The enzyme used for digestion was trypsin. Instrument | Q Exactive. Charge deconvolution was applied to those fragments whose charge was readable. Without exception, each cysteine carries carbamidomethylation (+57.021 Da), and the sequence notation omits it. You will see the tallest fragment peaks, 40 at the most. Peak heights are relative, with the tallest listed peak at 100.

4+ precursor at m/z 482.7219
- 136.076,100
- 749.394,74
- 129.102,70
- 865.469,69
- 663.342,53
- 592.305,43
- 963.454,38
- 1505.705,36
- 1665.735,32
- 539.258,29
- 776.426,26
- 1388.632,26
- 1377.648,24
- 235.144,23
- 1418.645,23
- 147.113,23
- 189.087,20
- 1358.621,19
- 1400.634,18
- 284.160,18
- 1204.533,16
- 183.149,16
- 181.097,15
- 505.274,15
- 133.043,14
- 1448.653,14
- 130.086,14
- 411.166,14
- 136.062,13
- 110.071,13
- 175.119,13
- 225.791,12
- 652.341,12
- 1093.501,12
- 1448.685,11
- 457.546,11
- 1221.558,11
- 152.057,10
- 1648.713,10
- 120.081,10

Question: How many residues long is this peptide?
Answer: Its length is 16 residues.

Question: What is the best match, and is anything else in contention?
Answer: VYCGAGVQKEHEEYMK [near certain]

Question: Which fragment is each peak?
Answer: 110.071 = H immonium; 129.102 = y1-H2O; 130.086 = y1-NH3; 133.043 = C(cam) immonium; 136.076 = Y immonium; 147.113 = y1; 235.144 = a2; 1093.501 = y8; 1204.533 = y9-NH3; 1221.558 = y9; 1358.621 = b12; 1377.648 = y11; 1448.685 = y12; 1505.705 = y13; 1648.713 = y14-NH3; 1665.735 = y14

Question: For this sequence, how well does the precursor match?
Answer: The calculated m/z equals 482.7224; accordingly, the error equals -1.0 ppm.